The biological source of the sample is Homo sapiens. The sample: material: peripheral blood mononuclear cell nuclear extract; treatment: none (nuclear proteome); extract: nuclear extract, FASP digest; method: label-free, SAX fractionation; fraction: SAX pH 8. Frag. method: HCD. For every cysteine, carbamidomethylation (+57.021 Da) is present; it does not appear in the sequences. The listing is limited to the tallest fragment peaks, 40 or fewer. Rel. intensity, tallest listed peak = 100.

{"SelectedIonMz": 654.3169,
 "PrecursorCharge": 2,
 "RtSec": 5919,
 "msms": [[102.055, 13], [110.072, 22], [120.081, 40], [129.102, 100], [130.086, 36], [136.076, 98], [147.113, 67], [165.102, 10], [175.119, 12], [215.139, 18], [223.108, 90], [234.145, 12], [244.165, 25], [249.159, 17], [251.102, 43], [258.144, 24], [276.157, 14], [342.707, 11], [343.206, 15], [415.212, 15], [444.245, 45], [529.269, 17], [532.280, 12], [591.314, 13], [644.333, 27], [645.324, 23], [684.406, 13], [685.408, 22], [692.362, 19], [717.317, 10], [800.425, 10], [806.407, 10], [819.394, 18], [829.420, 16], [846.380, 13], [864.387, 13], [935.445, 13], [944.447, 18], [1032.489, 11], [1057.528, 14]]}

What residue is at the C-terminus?
K (lysine).

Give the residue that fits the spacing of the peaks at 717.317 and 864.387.
With a residue mass of 147.068, phenylalanine (F) matches the gap of 147.070.

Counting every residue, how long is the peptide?
Peptide length = 11 residues.

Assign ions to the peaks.
147.113 y1 +K; 276.157 y2 +E; 444.245 y4 +PA; 591.314 y5 +F; 692.362 y6 +T; 829.420 y7 +H; 415.212 y7²⁺; 944.447 y8 +D; 1057.528 y9 +L; 529.269 y9²⁺; 251.102 b2 +SY; 717.317 b6; 864.387 b7 +F; 1032.489 b9 +PA; 129.102 y1-H2O; 130.086 y1-NH3; 258.144 y2-H2O; 846.380 b7-H2O; 223.108 a2; 102.055 immonium E; 110.072 immonium H; 120.081 immonium F; 136.076 immonium Y

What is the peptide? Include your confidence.
1. SYLDHTFPAEK, confident, 99%

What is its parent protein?
Coagulation factor V (F5, P12259), residues 127 to 137.

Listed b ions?
b2, b6, b7 and b9.